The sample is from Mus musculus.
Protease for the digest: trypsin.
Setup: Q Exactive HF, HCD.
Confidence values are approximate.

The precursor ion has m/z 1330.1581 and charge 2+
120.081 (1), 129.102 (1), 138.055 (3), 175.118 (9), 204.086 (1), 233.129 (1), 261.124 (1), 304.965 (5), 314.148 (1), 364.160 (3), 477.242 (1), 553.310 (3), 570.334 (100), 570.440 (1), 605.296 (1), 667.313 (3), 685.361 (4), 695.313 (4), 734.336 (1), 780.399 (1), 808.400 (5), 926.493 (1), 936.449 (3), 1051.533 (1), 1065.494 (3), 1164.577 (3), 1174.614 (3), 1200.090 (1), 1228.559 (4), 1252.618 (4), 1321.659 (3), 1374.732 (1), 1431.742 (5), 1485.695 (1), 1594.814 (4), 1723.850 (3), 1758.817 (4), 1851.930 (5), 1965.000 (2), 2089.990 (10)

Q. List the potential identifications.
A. YPAPEHLQEYGSIFTGALDPGLQR (confident, 99%)

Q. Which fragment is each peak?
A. 120.081 is imm. F | 175.118 is y1 | 233.129 is a2 | 261.124 is b2 | 314.148 is b3-H2O | 364.160 is int PEH | 477.242 is int PEHL | 553.310 is y5-NH3 | 570.334 is y5 | 667.313 is a6 | 685.361 is y6 | 695.313 is b6 | 734.336 is b13-H2O^2+ | 780.399 is a7 | 808.400 is b7 | 926.493 is y9 | 936.449 is b8 | 1051.533 is y19^2+ | 1065.494 is b9 | 1164.577 is y21^2+ | 1174.614 is y11 | 1200.090 is y22^2+ | 1228.559 is b10 | 1321.659 is parent-NH3^2+ | 1374.732 is y13 | 1431.742 is y14 | 1485.695 is b13 | 1594.814 is y15 | 1723.850 is y16 | 1851.930 is y17 | 1965.000 is y18 | 2089.990 is b19

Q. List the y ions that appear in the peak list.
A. y1, y5, y6, y9, y11, y13, y14, y15, y16, y17, y18, y19, y21 and y22.

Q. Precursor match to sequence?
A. Theoretical m/z 1330.1612; mass error -2.3 ppm.

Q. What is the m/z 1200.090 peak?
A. m/z 1200.090 is labelled y22^2+, which refers to the last 22 residues (APEHLQEYGSIFTGALDPGLQR), charge 2+.